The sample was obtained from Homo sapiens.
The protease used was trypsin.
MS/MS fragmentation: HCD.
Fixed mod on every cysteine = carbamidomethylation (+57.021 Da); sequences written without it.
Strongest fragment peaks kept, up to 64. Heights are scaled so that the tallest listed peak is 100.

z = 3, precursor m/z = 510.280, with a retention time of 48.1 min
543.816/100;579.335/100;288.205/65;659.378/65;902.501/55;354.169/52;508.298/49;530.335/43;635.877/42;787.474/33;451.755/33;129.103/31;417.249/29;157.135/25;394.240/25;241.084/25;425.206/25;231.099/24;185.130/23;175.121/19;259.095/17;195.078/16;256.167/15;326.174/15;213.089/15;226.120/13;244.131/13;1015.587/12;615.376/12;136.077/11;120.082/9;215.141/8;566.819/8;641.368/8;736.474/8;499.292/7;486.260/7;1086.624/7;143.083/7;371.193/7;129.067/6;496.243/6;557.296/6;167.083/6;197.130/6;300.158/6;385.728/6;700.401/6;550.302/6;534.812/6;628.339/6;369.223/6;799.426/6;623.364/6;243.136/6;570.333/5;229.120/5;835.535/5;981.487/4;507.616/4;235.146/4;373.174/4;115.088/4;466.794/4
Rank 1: EELAALDKEIEIR
Confidence: good
Not ruled out: none close
PTMs: none
Matched intensity: 82%
Bond coverage: 12 of 12
Organism: Homo sapiens
Measured neutral mass: 1527.818 Da
Order not shown by the fragments: none
Fragment ions: y9 2+ = 543.816, y10 2+ = 579.335, y2 = 288.205, y5 = 659.378, y7 = 902.501, b3-H2O = 354.169, y8 2+ = 508.298, y4 = 530.335, y11 2+ = 635.877, y6 = 787.474, y7 2+ = 451.755, y3 = 417.249, LA-CO internal = 157.135, y6 2+ = 394.240, b2-H2O = 241.084, b4-H2O = 425.206, a2 = 231.099, LA internal = 185.130, y1 = 175.121, b2 = 259.095, LAA internal = 256.167, DK internal = 244.131, y8 = 1015.587, EL-CO internal = 215.141, y5-H2O = 641.368, y8-H2O 2+ = 499.292, LDKE internal = 486.260, y9 = 1086.624, AA internal = 143.083, AALD internal = 371.193, b5-H2O = 496.243, ALD internal = 300.158, y6-NH3 2+ = 385.728, y12 2+ = 700.401, y9-H2O 2+ = 534.812, EL internal = 243.136, y10-H2O 2+ = 570.333, LD internal = 229.120, DKE internal = 373.174, AA-CO internal = 115.088